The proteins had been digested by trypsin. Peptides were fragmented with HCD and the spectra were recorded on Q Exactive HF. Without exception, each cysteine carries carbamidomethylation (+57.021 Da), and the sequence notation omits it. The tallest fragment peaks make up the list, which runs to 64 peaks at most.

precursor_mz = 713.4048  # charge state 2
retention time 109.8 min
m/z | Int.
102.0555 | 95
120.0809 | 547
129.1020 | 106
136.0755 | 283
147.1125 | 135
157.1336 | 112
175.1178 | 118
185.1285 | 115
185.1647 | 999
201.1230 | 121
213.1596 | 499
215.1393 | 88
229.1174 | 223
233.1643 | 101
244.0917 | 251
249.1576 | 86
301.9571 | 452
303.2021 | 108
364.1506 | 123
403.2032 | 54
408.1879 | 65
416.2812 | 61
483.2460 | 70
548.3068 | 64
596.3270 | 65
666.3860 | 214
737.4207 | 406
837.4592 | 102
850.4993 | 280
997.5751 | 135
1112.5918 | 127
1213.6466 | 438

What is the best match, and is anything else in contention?
1. LVTDFIASYIGVK 99%

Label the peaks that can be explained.
120.0809: Imm-F; 129.1020: y1-H2O; 136.0755: Imm-Y; 147.1125: y1; 157.1336: int IA-CO; 185.1285: int IA; 185.1647: a2; 201.1230: int VT; 213.1596: b2; 303.2021: y3; 364.1506: int TDF; 416.2812: y4; 666.3860: y6; 737.4207: y7; 850.4993: y8; 997.5751: y9; 1112.5918: y10; 1213.6466: y11

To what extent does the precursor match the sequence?
The m/z calculates to 713.4030, so the error is +2.5 ppm.

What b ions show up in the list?
b2.

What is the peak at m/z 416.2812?
The ion y4 accounts for m/z 416.2812: the last 4 residues (IGVK), charge 1+.

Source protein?
GDSL esterase/lipase At5g45960 (At5g45960, Q9FJ40), residues 93 to 105; the same sequence is also encoded elsewhere (other genes: 3).